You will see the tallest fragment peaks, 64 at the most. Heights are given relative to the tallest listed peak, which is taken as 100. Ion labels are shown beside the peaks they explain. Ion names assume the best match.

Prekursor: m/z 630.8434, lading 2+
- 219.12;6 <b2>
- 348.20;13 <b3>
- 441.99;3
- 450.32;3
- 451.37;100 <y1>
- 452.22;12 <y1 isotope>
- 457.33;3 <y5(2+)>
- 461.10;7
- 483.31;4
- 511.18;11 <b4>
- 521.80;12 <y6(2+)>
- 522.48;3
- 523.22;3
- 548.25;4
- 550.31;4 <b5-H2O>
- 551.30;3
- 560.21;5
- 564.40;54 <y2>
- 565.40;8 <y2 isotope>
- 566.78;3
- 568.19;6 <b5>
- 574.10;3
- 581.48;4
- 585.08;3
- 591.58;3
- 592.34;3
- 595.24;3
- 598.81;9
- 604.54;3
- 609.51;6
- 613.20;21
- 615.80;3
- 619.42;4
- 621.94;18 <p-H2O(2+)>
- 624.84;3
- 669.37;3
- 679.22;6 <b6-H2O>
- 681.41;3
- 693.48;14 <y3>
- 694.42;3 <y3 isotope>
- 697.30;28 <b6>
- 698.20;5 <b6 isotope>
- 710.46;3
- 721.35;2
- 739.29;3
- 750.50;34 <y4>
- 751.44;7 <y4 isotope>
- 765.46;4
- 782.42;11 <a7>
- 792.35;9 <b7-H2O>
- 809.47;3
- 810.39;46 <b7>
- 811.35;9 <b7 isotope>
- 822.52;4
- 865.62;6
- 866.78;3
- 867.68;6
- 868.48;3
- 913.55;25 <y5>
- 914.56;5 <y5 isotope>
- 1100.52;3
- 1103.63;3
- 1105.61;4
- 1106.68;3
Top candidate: FAEYGEIK[+304.2071] (99%)
Chemical formula: C53[13C]7H90N10[15N]2O17 | Backbone bonds with an ion: 6 of 7 | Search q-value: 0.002 | From protein: RNA-binding protein 8A (RBM8A, Q9Y5S9) | Organism: Homo sapiens | Precursor neutral mass: 1259.672 Da

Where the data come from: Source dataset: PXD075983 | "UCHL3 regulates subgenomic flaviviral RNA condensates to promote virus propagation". The sample was prepared from Homo sapiens. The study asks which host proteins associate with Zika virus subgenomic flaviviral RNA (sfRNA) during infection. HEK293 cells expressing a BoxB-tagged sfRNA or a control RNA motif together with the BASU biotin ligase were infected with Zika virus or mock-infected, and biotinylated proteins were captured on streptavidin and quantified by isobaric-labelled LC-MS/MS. Biotin-labelled proteins captured on streptavidin magnetic beads, eluted by boiling, digested, TMT labelled, peptides fractionated; LC-MS/MS on Q Exactive Orbitrap. Conditions of this sample: strain: HEK293; material: streptavidin pulldown of cell lysate; extract: biotinylated proteins (BASU proximity labelling, streptavidin enrichment); mixed conditions: ZIKV sfRNA-BoxB or control RNA motif, Zika virus or mock infection. Digestion: trypsin. The spectra come from Q Exactive HF, and fragmentation was by CID. Fragments were measured at unit resolution, so match them within 0.5 m/z.